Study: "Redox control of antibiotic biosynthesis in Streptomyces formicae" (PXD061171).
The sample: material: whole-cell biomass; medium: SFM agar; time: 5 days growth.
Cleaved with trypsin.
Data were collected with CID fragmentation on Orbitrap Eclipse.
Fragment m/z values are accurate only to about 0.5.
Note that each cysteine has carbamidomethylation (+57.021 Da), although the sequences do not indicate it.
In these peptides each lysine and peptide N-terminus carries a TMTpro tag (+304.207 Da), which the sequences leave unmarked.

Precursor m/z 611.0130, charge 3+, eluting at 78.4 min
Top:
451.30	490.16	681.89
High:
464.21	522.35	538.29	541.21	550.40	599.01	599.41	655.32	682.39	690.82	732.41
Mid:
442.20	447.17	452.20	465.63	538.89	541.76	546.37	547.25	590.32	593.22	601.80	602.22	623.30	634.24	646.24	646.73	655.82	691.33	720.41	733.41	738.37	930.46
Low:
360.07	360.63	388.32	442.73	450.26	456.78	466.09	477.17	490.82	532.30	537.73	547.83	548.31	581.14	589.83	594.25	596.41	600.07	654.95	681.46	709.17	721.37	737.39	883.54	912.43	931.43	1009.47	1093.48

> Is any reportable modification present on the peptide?
No, none to report.

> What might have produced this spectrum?
LQWPTYDTAK 0.99

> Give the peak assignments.
y1+	451.30
b9-H2O++	681.89
b3+	732.41
b8++	655.32
b9++	690.82
b6-H2O++	538.29
y7++	550.40
y2+	522.35
y1+ iso1	452.20
y4-H2O+	720.41
b2+	546.37
y5-H2O++	442.20
b8-H2O++	646.24
b5+	930.46
b3+ iso1	733.41
y4+	738.37
y3+	623.30
b5+ iso1	931.43
b6+	1093.48

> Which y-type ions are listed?
y1, y2, y3, y4 and y7.

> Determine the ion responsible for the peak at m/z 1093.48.
Ion b6+ is the peak at m/z 1093.48: the first 6 residues (LQWPTY), charge 1+.